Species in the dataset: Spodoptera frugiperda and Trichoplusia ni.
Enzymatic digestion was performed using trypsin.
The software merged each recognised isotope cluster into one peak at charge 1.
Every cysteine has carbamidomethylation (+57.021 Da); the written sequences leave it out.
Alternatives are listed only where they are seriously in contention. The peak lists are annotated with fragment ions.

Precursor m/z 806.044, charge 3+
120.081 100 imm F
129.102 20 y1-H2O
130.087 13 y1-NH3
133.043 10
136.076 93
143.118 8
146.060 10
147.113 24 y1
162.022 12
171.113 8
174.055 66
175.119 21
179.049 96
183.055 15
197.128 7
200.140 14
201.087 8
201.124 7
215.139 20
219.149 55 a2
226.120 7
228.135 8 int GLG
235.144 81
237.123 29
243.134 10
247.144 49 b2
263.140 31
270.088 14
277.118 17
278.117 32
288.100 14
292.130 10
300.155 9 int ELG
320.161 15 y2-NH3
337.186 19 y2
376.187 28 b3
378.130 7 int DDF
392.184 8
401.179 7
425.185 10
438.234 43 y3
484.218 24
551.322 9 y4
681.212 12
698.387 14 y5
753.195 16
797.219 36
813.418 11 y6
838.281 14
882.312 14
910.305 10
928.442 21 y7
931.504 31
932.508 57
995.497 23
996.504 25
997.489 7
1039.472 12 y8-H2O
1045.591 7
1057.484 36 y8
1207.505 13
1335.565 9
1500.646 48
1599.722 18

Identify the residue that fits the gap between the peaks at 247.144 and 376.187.
Spacing 129.043 -> glutamate (E), residue mass 129.043.

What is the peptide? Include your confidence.
VFELGLGDDDANIEDDFITW(+3.99)K
Conf.: high